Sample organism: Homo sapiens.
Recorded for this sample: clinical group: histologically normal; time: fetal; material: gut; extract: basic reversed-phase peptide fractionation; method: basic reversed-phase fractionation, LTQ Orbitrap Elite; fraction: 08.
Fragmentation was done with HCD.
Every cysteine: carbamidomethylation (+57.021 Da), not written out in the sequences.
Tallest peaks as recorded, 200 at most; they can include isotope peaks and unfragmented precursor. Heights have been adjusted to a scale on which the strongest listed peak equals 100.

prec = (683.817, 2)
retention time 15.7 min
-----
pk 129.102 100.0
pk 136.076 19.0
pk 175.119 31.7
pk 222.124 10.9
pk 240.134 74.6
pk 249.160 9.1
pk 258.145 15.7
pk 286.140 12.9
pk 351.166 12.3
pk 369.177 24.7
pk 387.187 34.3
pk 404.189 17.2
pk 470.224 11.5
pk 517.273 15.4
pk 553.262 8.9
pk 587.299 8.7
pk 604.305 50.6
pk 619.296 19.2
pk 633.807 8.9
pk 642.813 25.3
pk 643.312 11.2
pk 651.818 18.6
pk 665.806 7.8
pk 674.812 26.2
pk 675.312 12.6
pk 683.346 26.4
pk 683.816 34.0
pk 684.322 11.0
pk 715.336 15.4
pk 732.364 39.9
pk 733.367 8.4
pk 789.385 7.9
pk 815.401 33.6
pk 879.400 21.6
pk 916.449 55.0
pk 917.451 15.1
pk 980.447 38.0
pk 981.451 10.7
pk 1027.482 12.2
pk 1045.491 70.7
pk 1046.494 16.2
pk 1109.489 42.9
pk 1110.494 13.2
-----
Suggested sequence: EKETM[Oxidation]QSLNDR, 0.99
PTMs: oxidation on M5
Formula: C53H91N17O23S
Matched intensity: 74%
Bonds covered: 9 of 10
Residues whose order the peaks leave open: N9-D10
Assignments: 240.134 [b2-H2O], 1045.491 [y9-CH4SO], 916.449 [y8-CH4SO], 604.305 [y5], 1109.489 [y9], 732.364 [y6], 980.447 [y8], 387.187 [b3], 683.816 [precursor 2+], 815.401 [y7-CH4SO], 175.119 [y1], 674.812 [precursor-H2O 2+], 369.177 [b3-H2O], 879.400 [y7], 619.296 [y10 2+], 651.818 [precursor-CH4SO 2+], 404.189 [y3], 1046.494 [y9-CH4SO 13C], 258.145 [b2], 517.273 [y4], 715.336 [y6-NH3], 917.451 [y8-CH4SO 13C], 1110.494 [y9 13C], 675.312 [precursor-H2O 2+ 13C], 470.224 [b4-H2O], 684.322 [precursor 2+ 13C], 981.451 [y8 13C], 587.299 [y10-CH4SO 2+], 733.367 [y6 13C]